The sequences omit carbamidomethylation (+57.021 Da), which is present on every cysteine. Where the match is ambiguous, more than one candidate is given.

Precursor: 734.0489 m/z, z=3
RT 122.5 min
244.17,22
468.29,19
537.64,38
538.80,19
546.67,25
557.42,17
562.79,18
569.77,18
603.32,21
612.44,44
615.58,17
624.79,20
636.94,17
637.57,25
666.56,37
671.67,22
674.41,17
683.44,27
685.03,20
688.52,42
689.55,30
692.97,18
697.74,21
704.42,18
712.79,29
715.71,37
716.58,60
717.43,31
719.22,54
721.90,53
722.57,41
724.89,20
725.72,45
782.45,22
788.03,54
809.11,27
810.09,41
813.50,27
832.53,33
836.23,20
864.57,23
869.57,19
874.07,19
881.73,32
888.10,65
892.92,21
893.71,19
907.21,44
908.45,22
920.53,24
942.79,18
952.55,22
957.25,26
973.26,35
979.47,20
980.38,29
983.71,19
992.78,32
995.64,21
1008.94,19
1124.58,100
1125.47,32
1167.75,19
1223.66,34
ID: VVAGVGVPQITAIYDCATEAR[Label:13C(6)15N(4)] (prob. 90%)
Mods: a heavy SILAC label on R21
Chemical formula: C89[13C]6H156N22[15N]4O31S
Theoretical neutral mass: 2199.1233 Da
Matched intensity: 19%
Cleavages seen: 9 of 20
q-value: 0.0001
Protein: Inosine-5'-monophosphate dehydrogenase (guaB, P65169)
Protein positions: 311-331
Organism: Staphylococcus aureus
Precursor neutral mass: 2199.125 Da
Stretches of unproven order: V1-V5, G6-V7, P8-Q9, T11-I13, D15-C16, A17-E19
Peak assignments:
- 888.10: y16++
- 810.09: y14++
- 973.26: b19++
- 832.53: y7
- 813.50: b16-H2O++
- 920.53: b10
- 603.32: b13++
- 697.74: y12++
- 995.64: y8
- 685.03: b14++
- 468.29: y4-H2O
- 1008.94: b20++
- 557.42: y5

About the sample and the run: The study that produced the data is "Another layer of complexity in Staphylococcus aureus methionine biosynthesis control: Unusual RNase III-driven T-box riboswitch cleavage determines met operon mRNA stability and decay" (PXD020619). The sample material stems from Staphylococcus aureus subsp. aureus str. Newman. The protease used was trypsin. Fragmentation | CID. Fragments were measured at unit resolution, so match them within 0.5 m/z.